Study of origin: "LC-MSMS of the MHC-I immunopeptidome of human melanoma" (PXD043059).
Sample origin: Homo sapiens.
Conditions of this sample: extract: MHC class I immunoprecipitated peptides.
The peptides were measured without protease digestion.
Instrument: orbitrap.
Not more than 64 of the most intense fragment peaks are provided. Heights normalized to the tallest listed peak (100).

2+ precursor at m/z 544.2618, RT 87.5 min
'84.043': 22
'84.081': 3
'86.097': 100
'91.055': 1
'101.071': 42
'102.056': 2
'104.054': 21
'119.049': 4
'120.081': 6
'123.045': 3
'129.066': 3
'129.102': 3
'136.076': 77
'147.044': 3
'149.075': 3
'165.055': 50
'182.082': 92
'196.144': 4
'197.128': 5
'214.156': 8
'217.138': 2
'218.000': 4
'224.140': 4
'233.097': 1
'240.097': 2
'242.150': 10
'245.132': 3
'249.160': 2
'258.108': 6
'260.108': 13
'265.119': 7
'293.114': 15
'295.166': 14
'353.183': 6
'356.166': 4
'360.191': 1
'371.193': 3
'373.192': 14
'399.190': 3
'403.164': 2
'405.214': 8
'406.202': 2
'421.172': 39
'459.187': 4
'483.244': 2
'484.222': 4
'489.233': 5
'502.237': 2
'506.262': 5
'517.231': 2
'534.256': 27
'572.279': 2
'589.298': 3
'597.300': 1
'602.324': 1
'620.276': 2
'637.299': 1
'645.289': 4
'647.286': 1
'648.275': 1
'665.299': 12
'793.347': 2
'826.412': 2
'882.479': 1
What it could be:
- YEQLMQLY (almost certain)
Modified residues: none | Molecular formula: C50H74N10O15S | Monoisotopic mass: 1086.5056 Da | Mass error: +3.2 ppm | Share of listed intensity explained: 80% | Bond coverage: 6 of 7 | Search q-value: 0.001 | Protein match: Small ribosomal subunit protein uS19 (RPS15, P62841) | Residues: 30-37 | Species: Homo sapiens | Observed mass: 1086.509 Da
Interpreted peaks: imm. L/I at 86.097 | y1 at 182.082 | imm. Y at 136.076 | imm. Q at 101.071 | b3 at 421.172 | b4 at 534.256 | imm. E-H2O at 84.043 | imm. M at 104.054 | b2 at 293.114 | y2 at 295.166 | internal QLM at 373.192 | internal MQ at 260.108 | b5 at 665.299 | internal QL at 242.150 | internal QL-CO at 214.156 | y3-H2O at 405.214 | a2 at 265.119 | internal EQL-H2O at 353.183 | internal EQ at 258.108 | a4 at 506.262 | internal EQL at 371.193 | internal LM at 245.132 | internal LM-CO at 217.138 | internal EQ-H2O at 240.097 | b3-H2O at 403.164 | b4-NH3 at 517.231 | y3-NH3 at 406.202 | internal EQLM at 502.237 | imm. E at 102.056 | a5 at 637.299 | b5-NH3 at 648.275 | b5-H2O at 647.286